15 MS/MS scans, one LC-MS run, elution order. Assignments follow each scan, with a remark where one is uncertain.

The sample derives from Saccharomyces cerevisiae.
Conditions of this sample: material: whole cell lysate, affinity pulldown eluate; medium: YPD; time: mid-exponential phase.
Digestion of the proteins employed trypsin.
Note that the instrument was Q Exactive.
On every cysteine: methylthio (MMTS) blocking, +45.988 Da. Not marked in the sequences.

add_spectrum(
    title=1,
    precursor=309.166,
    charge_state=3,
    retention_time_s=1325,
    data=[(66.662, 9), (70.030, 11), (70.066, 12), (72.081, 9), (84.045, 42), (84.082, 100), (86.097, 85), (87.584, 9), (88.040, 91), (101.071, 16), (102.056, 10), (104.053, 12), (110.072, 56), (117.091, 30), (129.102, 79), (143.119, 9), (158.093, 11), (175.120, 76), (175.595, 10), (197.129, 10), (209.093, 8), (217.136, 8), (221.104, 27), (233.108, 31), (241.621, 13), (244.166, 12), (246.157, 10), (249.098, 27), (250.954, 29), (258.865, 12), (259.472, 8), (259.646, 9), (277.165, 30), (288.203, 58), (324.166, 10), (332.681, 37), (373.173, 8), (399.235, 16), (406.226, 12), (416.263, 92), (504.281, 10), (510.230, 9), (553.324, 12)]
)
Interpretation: unknown

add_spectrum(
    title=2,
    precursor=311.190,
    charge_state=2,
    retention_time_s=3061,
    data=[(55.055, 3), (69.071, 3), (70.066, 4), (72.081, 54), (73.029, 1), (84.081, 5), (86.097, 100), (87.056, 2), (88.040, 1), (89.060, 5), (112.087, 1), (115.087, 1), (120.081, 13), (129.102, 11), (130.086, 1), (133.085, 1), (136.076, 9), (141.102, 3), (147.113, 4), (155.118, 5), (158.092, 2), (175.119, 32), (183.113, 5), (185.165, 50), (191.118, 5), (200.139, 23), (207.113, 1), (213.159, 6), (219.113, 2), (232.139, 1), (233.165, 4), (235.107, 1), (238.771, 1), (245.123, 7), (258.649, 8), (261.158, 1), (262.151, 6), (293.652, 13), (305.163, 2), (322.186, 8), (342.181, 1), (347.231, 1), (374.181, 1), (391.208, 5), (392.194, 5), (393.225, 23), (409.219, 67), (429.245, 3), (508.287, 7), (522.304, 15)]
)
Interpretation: none found

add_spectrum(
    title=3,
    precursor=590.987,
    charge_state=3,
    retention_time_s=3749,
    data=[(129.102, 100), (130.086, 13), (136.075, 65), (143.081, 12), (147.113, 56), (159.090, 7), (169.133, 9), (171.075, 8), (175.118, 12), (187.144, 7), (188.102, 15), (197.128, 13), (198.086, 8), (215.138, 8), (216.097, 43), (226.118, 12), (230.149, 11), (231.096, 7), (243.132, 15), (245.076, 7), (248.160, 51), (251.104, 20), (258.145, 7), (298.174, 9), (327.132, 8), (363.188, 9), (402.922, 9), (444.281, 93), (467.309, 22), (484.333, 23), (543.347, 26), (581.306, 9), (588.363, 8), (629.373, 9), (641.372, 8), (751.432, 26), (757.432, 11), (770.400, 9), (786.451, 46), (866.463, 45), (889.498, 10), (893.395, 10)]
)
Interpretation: no confident match

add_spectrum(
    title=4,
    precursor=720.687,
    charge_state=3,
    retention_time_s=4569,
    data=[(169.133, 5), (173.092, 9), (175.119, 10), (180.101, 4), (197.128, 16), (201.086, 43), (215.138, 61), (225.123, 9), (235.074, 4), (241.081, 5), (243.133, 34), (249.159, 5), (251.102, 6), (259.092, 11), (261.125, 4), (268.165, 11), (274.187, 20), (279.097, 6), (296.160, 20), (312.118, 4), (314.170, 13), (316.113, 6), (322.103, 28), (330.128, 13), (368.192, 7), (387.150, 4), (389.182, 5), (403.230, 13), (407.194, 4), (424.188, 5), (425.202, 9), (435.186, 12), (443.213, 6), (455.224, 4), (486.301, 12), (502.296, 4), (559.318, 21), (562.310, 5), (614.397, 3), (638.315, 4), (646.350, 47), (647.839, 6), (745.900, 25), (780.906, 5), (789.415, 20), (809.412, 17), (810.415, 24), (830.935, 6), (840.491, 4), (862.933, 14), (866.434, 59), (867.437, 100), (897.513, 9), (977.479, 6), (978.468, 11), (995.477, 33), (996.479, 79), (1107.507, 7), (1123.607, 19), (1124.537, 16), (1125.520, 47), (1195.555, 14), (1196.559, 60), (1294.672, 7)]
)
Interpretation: no peptide assigned

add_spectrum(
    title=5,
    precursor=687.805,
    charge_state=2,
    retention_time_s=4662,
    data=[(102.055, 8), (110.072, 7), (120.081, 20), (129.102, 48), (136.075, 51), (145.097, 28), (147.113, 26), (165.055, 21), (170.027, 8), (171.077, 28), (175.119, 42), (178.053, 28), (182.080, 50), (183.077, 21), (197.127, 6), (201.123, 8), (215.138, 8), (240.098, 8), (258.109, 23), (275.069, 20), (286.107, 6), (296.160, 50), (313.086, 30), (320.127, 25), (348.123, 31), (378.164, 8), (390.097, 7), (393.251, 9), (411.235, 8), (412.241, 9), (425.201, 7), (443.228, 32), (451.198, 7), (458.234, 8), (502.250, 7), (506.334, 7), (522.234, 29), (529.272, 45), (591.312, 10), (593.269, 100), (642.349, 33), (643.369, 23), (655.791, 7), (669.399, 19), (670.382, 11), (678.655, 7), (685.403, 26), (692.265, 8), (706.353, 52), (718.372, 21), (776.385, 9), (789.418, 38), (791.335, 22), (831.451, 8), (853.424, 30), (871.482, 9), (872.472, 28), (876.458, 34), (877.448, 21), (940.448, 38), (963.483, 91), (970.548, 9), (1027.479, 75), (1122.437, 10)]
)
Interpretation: no peptide assigned

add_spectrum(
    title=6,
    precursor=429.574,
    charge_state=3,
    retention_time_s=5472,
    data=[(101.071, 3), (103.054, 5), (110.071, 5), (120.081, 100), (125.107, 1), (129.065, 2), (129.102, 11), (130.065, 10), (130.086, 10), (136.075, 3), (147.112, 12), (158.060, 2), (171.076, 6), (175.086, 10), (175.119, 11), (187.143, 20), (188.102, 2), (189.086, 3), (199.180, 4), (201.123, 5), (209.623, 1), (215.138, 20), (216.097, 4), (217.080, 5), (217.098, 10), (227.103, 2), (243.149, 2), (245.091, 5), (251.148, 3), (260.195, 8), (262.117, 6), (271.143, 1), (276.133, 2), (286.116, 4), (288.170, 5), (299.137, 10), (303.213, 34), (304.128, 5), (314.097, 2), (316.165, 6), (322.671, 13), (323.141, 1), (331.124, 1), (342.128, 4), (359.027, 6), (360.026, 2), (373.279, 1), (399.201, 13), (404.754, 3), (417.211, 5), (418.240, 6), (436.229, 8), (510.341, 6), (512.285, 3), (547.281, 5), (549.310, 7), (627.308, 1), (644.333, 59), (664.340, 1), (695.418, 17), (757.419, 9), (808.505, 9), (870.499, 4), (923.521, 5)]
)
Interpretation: no reliable match

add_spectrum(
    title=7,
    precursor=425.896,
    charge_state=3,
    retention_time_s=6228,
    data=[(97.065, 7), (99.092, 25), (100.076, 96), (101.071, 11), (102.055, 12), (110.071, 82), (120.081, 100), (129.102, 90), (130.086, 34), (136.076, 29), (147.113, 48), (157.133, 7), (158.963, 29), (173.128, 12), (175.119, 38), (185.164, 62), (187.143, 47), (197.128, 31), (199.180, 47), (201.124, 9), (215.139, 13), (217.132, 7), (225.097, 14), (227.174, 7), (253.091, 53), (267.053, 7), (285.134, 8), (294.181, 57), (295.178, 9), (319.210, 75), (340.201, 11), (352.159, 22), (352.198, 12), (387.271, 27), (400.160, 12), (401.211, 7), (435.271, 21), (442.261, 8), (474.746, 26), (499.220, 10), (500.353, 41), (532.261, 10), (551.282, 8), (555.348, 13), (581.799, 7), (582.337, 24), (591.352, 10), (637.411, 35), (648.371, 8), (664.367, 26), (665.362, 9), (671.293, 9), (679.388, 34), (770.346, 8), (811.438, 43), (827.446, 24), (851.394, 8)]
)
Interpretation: no peptide assigned

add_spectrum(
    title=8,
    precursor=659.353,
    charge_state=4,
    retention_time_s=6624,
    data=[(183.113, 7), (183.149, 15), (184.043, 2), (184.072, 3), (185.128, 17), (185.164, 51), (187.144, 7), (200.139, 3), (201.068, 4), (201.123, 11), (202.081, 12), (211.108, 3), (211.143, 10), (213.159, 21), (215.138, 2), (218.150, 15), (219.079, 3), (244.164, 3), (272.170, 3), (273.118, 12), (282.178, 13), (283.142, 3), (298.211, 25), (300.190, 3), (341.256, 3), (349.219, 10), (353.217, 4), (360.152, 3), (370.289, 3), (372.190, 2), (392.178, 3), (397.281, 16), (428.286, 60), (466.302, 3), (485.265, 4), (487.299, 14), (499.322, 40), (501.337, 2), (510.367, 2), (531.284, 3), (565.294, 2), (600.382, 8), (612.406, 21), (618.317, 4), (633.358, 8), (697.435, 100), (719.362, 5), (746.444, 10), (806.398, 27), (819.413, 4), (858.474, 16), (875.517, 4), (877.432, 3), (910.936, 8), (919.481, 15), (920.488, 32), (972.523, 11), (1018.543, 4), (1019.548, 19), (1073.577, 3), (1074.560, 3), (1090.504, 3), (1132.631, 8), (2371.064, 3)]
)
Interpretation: KLVYEIPTEHESPNNSVPLALQR
Probability correct: 0.90
Ion assignments:
ion	m/z
y6	697.44
LAL internal	298.21
y4	487.30
b6	746.44
y6++	349.22
b16-H2O++	910.94
b5	633.36
y5	600.38
b14++	819.41
b19++	1074.56
b9	1073.58
VYE internal	392.18
b3	341.26

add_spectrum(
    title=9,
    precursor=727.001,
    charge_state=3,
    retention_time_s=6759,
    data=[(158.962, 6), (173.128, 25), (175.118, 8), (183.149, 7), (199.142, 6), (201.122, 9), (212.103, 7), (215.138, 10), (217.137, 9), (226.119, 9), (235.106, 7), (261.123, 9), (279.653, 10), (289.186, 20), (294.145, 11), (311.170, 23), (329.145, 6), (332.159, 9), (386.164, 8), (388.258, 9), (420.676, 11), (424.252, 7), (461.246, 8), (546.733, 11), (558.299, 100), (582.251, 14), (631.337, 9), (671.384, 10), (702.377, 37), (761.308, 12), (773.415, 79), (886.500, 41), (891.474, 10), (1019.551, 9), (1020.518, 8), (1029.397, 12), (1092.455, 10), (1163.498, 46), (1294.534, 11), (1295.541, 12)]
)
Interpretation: no reliable match

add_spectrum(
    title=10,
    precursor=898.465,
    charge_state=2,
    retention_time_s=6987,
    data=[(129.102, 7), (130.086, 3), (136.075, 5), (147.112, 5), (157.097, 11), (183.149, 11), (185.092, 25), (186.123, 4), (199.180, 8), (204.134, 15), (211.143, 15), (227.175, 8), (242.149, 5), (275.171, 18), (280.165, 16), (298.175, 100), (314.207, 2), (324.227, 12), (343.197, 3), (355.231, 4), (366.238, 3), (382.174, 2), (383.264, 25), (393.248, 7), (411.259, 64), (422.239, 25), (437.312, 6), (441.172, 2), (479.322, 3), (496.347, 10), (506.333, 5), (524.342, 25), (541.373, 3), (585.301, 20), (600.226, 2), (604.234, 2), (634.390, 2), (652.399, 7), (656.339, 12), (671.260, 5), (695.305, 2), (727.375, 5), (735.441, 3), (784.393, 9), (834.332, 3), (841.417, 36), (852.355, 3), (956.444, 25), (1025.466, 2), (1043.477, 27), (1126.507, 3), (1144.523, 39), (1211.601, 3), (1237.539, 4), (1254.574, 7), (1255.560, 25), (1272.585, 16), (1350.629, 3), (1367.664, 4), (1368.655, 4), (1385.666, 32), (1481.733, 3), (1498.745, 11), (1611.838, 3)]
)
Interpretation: not identified

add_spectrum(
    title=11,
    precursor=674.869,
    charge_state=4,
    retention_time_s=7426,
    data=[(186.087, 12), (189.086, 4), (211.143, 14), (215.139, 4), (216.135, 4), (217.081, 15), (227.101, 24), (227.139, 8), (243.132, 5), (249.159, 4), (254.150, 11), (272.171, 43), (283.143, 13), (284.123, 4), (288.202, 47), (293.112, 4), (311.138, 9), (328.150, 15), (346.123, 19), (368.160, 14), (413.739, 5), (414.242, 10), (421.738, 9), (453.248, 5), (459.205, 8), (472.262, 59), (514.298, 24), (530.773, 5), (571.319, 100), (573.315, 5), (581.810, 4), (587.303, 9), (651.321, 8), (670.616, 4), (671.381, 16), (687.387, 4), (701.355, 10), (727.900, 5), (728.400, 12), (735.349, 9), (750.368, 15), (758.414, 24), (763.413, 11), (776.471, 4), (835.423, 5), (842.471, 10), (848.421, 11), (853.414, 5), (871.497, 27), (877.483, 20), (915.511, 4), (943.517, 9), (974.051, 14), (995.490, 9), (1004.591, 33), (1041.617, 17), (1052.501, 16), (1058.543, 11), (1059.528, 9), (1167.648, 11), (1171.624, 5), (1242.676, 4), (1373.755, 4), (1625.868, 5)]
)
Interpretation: unidentified

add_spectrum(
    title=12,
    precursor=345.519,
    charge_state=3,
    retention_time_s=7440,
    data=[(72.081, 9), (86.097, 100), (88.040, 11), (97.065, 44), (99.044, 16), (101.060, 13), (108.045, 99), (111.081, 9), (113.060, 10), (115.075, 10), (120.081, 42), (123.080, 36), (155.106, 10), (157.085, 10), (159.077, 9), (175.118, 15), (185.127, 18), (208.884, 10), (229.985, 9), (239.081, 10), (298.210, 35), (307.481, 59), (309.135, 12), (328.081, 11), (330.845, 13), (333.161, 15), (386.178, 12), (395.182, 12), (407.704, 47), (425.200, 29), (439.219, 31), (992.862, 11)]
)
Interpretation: not identified

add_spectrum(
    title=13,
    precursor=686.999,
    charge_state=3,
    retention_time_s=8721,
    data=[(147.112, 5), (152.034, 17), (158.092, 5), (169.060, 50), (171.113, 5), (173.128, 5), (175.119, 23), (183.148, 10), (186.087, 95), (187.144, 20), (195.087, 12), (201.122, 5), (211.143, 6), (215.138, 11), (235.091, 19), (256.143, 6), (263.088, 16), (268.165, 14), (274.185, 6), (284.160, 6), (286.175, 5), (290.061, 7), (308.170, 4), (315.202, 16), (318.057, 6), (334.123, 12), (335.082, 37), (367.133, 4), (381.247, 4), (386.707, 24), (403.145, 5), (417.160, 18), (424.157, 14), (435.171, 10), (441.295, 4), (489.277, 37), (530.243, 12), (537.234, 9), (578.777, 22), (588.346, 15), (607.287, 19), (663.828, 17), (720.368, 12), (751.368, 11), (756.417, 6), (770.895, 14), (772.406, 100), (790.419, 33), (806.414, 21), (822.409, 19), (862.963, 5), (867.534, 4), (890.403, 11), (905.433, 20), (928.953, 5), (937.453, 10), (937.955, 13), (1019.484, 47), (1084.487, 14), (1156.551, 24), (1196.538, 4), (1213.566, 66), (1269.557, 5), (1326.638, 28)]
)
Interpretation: unidentified

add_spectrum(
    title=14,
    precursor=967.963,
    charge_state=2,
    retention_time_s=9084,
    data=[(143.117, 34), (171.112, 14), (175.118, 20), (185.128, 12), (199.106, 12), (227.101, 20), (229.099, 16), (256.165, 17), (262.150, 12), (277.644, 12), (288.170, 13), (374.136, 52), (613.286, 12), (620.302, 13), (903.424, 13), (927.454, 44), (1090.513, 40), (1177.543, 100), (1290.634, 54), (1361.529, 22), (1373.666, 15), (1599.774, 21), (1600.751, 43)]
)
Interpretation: GITPEM(ox)LSYYEEFALR
Probability correct: 0.90
Ion assignments:
ion	m/z
y9	1177.54
y10	1290.63
PEM(ox) internal	374.14
y7	927.45
y8	1090.51
a2	143.12
y1	175.12
PE internal	227.10
y11-CH4SO	1373.67
b2	171.11
TP internal	199.11
AL internal	185.13

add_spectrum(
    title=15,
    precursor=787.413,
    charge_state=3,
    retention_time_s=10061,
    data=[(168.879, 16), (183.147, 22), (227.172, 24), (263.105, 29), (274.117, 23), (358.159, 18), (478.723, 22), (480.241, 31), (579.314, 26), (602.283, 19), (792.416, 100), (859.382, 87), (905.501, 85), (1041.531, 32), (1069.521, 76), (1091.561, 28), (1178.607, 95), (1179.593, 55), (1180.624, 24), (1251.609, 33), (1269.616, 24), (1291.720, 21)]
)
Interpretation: GRGVTDDTGPLLSWINVVDAFK
Probability correct: 0.90
Ion assignments:
ion	m/z
y7	792.42
y10	1178.61
b9	859.38
y8	905.50
b11	1069.52
b13-H2O	1251.61
y4	480.24
y9	1091.56
y5	579.31
b13	1269.62
LL internal	227.17
SW internal	274.12
b10++	478.72